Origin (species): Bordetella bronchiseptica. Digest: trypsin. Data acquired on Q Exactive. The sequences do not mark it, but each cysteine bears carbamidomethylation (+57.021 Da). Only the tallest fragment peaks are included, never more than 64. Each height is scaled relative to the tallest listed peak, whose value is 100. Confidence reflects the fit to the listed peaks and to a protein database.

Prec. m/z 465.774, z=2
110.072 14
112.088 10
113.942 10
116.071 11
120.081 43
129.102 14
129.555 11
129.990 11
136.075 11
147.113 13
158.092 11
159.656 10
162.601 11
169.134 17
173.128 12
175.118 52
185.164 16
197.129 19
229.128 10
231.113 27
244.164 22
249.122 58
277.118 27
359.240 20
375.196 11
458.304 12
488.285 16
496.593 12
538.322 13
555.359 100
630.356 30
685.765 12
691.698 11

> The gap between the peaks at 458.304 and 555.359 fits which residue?
Here the gap is 97.055, a match for proline (P) with its residue mass of 97.053.

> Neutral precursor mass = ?
Computed: 929.533 Da. Method: (m/z − 1.00728) × 2.

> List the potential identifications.
EFVPVLAR
ID confidence: near certain, 99%

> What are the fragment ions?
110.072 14 n/a
112.088 10 R-NH3 immonium
113.942 10 n/a
116.071 11 n/a
120.081 43 F immonium
129.102 14 n/a
129.555 11 n/a
129.990 11 n/a
136.075 11 n/a
147.113 13 n/a
158.092 11 y1-NH3
159.656 10 n/a
162.601 11 n/a
169.134 17 internal-VP-CO
173.128 12 n/a
175.118 52 y1
185.164 16 n/a
197.129 19 internal-VP
229.128 10 y2-NH3
231.113 27 n/a
244.164 22 n/a
249.122 58 a2
277.118 27 b2
359.240 20 y3
375.196 11 n/a
458.304 12 y4
488.285 16 n/a
496.593 12 n/a
538.322 13 n/a
555.359 100 y5
630.356 30 n/a
685.765 12 n/a
691.698 11 n/a

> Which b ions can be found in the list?
b2.

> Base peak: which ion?
m/z 555.359 is due to y5, that is, the last 5 residues (PVLAR), charge 1+.

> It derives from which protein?
2-dehydro-3-deoxyphosphooctonate aldolase (kdsA, Q7WD73), residues 219 to 226.